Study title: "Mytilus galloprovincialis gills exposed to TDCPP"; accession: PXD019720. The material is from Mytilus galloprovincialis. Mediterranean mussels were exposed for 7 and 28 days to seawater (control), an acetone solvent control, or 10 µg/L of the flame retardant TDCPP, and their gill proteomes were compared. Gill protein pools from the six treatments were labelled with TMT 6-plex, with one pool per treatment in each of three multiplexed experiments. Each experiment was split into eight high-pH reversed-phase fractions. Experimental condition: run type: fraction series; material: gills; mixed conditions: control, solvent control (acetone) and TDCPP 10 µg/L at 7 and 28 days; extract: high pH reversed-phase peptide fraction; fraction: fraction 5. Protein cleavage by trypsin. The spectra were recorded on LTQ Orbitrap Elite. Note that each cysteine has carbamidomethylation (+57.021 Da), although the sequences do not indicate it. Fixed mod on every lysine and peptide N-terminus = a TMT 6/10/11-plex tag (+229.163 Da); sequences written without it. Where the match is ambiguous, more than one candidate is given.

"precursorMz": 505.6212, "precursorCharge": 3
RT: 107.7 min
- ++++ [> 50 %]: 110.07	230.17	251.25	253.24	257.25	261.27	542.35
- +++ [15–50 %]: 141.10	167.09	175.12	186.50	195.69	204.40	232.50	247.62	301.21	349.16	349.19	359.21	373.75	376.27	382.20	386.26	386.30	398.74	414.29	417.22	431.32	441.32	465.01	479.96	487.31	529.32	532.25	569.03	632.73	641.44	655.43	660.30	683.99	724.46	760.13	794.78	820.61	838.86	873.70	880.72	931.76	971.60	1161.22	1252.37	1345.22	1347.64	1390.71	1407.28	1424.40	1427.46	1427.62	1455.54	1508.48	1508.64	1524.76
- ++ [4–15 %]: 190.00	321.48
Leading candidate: AIQLSLQDNQR
Confidence: near certain
Modifications: only the fixed ones
Formula: C61[13C]4H112N19[15N]O21
Theoretical neutral mass: 1513.8415 Da
Mass error: +0.1 ppm
Cleavages seen: 8 of 10
Explained peaks:
ion	m/z
y1	175.12
y3	417.22
y4	532.25
y5	660.30
b1	301.21
b2	414.29
b3	542.35
b4	655.43
b5-H2O	724.46
a2	386.30
whole tag	230.17